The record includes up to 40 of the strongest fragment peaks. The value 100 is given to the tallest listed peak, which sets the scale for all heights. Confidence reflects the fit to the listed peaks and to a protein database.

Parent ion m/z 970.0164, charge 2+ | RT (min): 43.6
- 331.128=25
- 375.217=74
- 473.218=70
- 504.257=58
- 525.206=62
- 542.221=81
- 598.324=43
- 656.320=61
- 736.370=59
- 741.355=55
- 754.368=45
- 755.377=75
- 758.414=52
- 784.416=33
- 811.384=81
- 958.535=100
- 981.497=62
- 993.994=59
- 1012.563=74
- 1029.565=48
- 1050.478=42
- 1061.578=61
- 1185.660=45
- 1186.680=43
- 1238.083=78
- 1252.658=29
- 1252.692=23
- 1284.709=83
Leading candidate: AGDPGGSLVGVASLAAIEGAAR (90%)
Elemental formula: C82H139N25O29; Monoisotopic mass: 1938.0171 Da; Mass error: +0.6 ppm; Cleavages seen: 8 of 21; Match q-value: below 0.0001; Protein's organism: Caulobacter vibrioides; Precursor neutral mass: 1938.018 Da
Peak labels:
  542.221 b7+
  598.324 y6-H2O+
  736.370 b9-H2O+
  754.368 b9+
  758.414 y8+
  811.384 b10+
  958.535 y10+
  981.497 b12+
  1029.565 y11+
  1185.660 y13+
  1252.658 b15+
  1284.709 y14+

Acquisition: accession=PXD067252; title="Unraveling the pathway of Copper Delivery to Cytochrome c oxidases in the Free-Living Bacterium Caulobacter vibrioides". The sample was sourced from Caulobacter vibrioides NA1000. The sample: strain: NA1000; material: whole cells. Cleaved with trypsin. The instrument was timsTOF Pro.